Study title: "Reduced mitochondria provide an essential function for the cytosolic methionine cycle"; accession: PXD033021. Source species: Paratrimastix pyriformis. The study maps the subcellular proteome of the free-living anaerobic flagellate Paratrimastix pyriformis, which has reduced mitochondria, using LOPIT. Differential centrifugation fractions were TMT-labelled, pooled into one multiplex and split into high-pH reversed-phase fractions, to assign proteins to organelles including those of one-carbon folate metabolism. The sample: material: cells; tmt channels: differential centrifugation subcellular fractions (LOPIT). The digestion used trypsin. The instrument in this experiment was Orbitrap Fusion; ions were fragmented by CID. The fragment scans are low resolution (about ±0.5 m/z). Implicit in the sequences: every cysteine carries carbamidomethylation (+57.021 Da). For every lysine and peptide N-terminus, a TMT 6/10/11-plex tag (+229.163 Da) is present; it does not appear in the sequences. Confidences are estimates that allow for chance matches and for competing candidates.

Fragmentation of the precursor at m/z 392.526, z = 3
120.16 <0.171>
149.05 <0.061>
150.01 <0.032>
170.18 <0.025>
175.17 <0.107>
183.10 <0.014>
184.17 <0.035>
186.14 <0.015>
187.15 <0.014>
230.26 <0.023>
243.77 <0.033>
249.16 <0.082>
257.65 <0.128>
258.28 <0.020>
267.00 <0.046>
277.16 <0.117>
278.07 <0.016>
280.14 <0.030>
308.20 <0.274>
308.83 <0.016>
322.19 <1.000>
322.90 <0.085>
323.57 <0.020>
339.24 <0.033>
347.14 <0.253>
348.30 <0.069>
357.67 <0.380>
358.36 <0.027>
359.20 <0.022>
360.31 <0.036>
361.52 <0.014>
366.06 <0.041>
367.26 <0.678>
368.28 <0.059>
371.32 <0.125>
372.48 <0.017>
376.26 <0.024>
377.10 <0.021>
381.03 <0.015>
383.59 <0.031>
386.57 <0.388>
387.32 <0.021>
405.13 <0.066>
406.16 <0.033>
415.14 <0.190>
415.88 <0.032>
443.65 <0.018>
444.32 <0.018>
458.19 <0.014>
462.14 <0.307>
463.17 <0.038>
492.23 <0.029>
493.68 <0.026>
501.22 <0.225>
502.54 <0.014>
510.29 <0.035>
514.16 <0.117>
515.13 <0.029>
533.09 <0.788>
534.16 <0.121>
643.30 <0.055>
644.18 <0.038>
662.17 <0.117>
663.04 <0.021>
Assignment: HFEADGDR [99%]
Modified residues: only the fixed ones
Chemical formula: C47[13C]4H75N14[15N]O17
Cleavages seen: 6 of 7
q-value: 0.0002
Protein match: tRNA-splicing endonuclease positive effector (PAPYR_10549, A0ABQ8U5S2)
Position in protein: 2415-2422
Protein's organism: Paratrimastix pyriformis
Residues the ladder does not order: G6-D7
Peak assignments: 120.16 (F immonium), 175.17 (y1), 257.65 (b2++), 322.19 (b3++), 339.24 (a1), 347.14 (y3), 357.67 (b4++), 367.26 (b1), 368.28 (b1 13C), 386.57 (precursor-H2O+++), 405.13 (y7++), 415.14 (b5++), 462.14 (y4), 463.17 (y4 13C), 501.22 (b7++), 514.16 (b2), 515.13 (b2 13C), 533.09 (y5), 534.16 (y5 13C), 643.30 (b3), 662.17 (y6), 663.04 (y6 13C)